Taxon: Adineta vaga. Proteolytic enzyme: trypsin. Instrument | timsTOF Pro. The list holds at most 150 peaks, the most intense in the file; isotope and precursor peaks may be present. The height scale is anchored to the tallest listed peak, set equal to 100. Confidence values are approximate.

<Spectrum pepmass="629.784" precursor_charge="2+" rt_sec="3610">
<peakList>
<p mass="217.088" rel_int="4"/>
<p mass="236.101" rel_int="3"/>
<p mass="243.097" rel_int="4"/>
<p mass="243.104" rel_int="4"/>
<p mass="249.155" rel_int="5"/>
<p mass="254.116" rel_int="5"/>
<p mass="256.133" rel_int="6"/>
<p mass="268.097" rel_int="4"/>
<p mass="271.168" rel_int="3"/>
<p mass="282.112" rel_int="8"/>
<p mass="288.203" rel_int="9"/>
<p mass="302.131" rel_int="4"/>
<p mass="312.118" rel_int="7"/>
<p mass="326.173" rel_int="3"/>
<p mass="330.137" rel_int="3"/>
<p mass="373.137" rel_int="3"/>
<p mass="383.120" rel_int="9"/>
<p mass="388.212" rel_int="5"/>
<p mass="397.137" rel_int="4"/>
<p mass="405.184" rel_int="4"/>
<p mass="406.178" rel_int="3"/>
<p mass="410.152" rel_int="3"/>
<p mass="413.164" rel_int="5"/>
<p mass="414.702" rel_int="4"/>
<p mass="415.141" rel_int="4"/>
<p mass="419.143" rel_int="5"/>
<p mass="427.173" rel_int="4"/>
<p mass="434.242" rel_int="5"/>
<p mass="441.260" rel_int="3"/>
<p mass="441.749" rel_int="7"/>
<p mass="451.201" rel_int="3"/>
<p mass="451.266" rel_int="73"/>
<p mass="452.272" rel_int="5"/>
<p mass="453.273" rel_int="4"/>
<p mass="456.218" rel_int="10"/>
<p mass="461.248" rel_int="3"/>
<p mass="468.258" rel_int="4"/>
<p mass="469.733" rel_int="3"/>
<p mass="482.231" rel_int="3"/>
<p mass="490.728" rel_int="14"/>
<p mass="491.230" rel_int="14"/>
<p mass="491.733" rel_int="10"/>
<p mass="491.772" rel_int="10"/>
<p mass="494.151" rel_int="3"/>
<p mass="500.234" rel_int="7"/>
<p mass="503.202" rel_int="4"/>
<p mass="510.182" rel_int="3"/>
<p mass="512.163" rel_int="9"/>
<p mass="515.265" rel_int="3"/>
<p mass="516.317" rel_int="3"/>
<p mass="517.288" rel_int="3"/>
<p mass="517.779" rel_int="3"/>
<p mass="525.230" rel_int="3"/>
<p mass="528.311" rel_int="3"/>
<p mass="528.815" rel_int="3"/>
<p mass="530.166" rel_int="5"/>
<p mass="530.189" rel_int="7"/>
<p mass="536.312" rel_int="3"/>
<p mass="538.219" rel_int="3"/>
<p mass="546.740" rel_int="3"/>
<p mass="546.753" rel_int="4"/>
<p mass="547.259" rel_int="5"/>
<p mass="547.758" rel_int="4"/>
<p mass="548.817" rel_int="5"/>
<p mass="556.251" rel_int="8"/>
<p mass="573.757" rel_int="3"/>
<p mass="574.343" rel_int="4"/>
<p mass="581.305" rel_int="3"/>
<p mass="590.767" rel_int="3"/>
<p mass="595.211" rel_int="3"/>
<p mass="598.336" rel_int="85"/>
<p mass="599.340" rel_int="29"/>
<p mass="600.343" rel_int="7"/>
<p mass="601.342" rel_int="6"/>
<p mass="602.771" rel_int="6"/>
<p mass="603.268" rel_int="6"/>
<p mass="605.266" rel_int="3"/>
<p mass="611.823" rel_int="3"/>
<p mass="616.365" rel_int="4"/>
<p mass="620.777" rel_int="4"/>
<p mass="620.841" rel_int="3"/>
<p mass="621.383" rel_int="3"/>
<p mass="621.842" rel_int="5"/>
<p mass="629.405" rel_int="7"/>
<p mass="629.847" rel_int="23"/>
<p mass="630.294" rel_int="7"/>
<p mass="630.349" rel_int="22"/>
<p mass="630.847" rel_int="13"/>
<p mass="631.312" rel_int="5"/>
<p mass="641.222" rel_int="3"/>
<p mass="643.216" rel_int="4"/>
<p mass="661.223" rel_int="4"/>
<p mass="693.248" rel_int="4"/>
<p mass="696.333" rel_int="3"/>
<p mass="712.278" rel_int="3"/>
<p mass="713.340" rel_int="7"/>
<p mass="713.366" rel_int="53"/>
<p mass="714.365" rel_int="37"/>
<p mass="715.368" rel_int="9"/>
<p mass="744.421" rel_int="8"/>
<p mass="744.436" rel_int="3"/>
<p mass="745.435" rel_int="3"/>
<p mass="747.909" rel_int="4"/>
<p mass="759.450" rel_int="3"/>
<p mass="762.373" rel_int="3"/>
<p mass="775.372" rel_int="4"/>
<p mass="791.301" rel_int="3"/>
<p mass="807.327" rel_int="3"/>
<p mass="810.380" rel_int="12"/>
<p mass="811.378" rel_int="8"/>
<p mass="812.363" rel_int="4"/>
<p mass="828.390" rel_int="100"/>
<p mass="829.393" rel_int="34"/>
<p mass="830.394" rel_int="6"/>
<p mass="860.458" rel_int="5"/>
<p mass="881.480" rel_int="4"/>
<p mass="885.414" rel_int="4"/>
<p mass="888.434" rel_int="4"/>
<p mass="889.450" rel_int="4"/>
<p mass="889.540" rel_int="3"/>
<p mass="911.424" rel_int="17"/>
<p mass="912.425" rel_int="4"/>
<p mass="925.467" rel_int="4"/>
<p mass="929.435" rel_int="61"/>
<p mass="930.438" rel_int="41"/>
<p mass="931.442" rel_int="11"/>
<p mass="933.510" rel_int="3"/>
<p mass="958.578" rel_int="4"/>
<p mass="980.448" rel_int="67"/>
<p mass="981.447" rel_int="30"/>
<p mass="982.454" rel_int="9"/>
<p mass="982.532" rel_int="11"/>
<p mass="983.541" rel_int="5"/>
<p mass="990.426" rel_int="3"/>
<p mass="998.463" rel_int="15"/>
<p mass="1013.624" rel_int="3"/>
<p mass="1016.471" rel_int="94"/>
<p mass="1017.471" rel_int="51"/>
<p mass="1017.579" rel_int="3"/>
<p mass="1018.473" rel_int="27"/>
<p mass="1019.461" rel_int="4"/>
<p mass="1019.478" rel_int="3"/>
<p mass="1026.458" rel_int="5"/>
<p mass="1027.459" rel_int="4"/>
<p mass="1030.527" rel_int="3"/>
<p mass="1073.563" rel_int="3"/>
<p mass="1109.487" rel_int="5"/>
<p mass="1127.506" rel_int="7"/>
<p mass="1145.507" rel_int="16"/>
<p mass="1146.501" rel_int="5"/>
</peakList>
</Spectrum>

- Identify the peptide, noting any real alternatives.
  (+42.01)-AESTDDFYLR
Estimated probability: 99%

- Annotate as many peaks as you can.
  243.097: b(2), 288.203: y(2), 302.131: a(3), 312.118: b(3)-H2O, 406.178: y(6)-NH3++, 413.164: b(4)-H2O, 414.702: y(6)++, 419.143: int(STDD), 434.242: y(3)-NH3, 451.266: y(3), 452.272: y(3) isotope, 456.218: y(7)-H2O++, 581.305: y(4)-NH3, 598.336: y(4), 599.340: y(4) isotope, 600.343: y(4) 2nd isotope, 601.342: y(4) 3rd isotope, 620.777: p-H2O++, 643.216: b(6)-H2O, 661.223: b(6), 696.333: y(5)-NH3, 713.366: y(5), 714.365: y(5) isotope, 715.368: y(5) 2nd isotope, 810.380: y(6)-H2O, 811.378: y(6)-H2O isotope, 828.390: y(6), 829.393: y(6) isotope, 830.394: y(6) 2nd isotope, 911.424: y(7)-H2O, 912.425: y(7)-H2O isotope, 929.435: y(7), 930.438: y(7) isotope, 931.442: y(7) 2nd isotope, 998.463: y(8)-H2O, 1016.471: y(8), 1017.471: y(8) isotope, 1018.473: y(8) 2nd isotope, 1019.478: y(8) 3rd isotope, 1127.506: y(9)-H2O, 1145.507: y(9), 1146.501: y(9) isotope

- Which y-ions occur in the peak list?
  y2, y3, y4, y5, y6, y7, y8 and y9.

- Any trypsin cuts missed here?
  Zero.

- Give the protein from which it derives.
  Mago nashi-like protein (EDS130_LOCUS25542, A0A815PAU4, Adineta ricciae), residues 2 to 11.

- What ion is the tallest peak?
  At m/z 828.390: y(6), corresponding to the last 6 residues (DDFYLR), charge 1+.